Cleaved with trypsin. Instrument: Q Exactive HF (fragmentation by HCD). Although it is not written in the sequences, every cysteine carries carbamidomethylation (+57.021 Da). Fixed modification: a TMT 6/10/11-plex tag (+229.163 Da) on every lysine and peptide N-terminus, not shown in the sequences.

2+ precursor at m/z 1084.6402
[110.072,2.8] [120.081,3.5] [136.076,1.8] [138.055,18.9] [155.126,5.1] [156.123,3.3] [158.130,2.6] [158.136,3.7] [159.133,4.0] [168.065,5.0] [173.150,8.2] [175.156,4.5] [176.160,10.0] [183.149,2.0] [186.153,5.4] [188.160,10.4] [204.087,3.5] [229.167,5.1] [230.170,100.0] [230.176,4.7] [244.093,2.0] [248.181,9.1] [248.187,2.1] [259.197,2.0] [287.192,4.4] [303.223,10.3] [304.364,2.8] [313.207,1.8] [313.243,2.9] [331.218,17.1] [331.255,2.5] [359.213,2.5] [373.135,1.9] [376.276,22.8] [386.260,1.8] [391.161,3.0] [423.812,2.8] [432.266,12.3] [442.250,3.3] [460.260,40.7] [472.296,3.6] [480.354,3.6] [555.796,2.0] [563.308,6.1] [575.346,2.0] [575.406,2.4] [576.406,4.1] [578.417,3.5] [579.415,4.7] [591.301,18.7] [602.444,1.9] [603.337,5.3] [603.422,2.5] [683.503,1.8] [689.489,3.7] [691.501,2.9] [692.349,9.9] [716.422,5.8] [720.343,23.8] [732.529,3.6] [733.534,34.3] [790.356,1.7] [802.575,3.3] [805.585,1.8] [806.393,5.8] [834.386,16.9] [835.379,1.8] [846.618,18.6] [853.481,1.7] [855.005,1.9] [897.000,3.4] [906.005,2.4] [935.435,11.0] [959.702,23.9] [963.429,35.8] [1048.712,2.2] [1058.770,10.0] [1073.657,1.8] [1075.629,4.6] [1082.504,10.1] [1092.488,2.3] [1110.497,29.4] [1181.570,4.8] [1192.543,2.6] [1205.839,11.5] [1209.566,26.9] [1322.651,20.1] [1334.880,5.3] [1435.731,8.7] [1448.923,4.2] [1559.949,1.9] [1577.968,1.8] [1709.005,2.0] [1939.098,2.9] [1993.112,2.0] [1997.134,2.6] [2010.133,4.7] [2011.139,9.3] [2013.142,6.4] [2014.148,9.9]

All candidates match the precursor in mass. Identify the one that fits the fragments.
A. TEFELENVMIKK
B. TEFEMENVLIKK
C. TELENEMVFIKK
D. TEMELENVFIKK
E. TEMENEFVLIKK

E; TEMENEFVLIKK. Matched b and y ions per candidate: 10 for A, 14 for B, 10 for C, 14 for D and 23 for E.

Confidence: very high, 99%
Peak annotations:
120.081  Imm-F
230.170  intact tag
244.093  EN internal
303.223  a1
331.218  b1
373.135  ENE internal
376.276  y1
391.161  NEF internal
432.266  a2
442.250  b2-H2O
460.260  b2
563.308  a3
591.301  b3
603.422  y6^2+
683.503  VLIK internal
692.349  a4
720.343  b4
733.534  y2
806.393  a5
834.386  b5
846.618  y3
855.005  y10^2+
897.000  b11^2+
935.435  a6
959.702  y4
963.429  b6
1058.770  y5
1075.629  p-H2O^2+
1082.504  a7
1092.488  b7-H2O
1110.497  b7
1181.570  a8
1192.543  b8-NH3
1205.839  y6
1209.566  b8
1322.651  b9
1334.880  y7
1435.731  b10
1448.923  y8
1559.949  y9-H2O
1577.968  y9
1709.005  y10